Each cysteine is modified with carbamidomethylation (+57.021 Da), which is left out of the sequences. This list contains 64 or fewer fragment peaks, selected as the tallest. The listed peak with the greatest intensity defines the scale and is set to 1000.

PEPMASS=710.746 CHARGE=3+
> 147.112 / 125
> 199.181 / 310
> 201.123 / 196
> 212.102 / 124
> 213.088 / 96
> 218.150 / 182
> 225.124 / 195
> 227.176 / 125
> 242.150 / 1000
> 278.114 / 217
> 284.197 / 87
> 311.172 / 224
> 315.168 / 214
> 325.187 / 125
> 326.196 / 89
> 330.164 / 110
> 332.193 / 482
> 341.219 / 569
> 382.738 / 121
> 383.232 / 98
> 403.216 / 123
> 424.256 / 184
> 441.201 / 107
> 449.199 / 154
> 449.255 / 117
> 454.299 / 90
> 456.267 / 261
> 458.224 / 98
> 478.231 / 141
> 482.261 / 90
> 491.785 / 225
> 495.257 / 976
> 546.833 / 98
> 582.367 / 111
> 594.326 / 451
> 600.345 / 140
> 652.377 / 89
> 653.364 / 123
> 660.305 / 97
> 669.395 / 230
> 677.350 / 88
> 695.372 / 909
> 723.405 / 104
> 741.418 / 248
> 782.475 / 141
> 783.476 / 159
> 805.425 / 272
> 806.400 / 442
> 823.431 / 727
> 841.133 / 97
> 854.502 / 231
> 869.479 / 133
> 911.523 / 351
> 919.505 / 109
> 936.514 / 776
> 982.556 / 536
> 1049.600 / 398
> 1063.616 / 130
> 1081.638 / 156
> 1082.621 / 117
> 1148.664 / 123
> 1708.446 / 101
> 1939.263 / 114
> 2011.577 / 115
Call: LQVLQSLEAVLIQTVYNAK
Posterior probability: 99%
Calculated monoisotopic mass: 2129.2096 Da; Explained intensity: 72%; Cleavages seen: 17 of 18; Specificity: one end was not made by the enzyme; Order not shown by the fragments: L1-Q2
Explained peaks:
147.112  y1
218.150  y2
332.193  y3
495.257  y4
594.326  y5
695.372  y6
823.431  y7
936.514  y8
1049.600  y9
1148.664  y10
242.150  b2
341.219  b3
454.299  b4
582.367  b5
669.395  b6
782.475  b7
911.523  b8
982.556  b9
1081.638  b10
201.123  y2-NH3
315.168  y3-NH3
478.231  y4-NH3
805.425  y7-H2O
806.400  y7-NH3
403.216  y7-H2O++
225.124  b2-NH3
1063.616  b10-H2O
199.181  internal LI-CO
227.176  internal LI
278.114  internal YN
284.197  internal AVL
330.164  internal SLE
458.224  internal QSLE

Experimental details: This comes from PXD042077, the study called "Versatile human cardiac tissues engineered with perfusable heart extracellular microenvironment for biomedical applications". In terms of species, the sample is from Sus scrofa domesticus. Digested with trypsin. Acquisition: HCD on Q Exactive HF.